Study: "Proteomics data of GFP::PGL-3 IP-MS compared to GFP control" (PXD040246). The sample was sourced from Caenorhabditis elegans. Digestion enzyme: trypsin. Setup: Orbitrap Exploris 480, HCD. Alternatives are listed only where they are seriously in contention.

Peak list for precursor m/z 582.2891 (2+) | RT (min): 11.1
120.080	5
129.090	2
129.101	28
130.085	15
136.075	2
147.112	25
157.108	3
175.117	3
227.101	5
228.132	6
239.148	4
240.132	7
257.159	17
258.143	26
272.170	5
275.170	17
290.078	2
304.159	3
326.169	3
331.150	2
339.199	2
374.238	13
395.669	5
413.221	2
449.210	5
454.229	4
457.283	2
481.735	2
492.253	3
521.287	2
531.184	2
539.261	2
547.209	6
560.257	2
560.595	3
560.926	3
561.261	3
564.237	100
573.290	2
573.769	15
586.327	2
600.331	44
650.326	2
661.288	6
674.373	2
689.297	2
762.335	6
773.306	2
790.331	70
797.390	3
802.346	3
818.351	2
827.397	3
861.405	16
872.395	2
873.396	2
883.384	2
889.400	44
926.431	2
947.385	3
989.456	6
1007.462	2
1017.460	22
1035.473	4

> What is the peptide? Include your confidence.
RYEDPEVQK
Confidence: almost certain, 99%

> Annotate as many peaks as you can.
129.101 y_1-H2O | 130.085 y_1-NH3 | 136.075 immonium Y | 147.112 y_1 | 227.101 internal-PE | 228.132 internal-VQ | 257.159 y_2-H2O | 258.143 y_2-NH3 | 275.170 y_2 | 326.169 internal-PEV | 331.150 b_5++ | 374.238 y_3 | 395.669 b_6++ | 449.210 b_3 | 454.229 internal-PEVQ | 547.209 b_4-NH3 | 564.237 b_4 | 573.769 parent-NH3++ | 600.331 y_5 | 661.288 b_5 | 762.335 a_6 | 773.306 b_6-NH3 | 790.331 b_6 | 861.405 a_7 | 889.400 b_7 | 989.456 y_8-H2O | 1007.462 y_8 | 1017.460 b_8

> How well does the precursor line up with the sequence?
The deviation from the calculated m/z of 582.2882 is +1.5 ppm.

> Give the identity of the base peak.
Assignment for m/z 564.237: b_4, i.e. the first 4 residues (RYED), charge 1+.

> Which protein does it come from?
Heat shock protein hsp-6 (hsp-6, P11141), residues 105 to 113.

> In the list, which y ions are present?
y1, y2, y3, y5 and y8.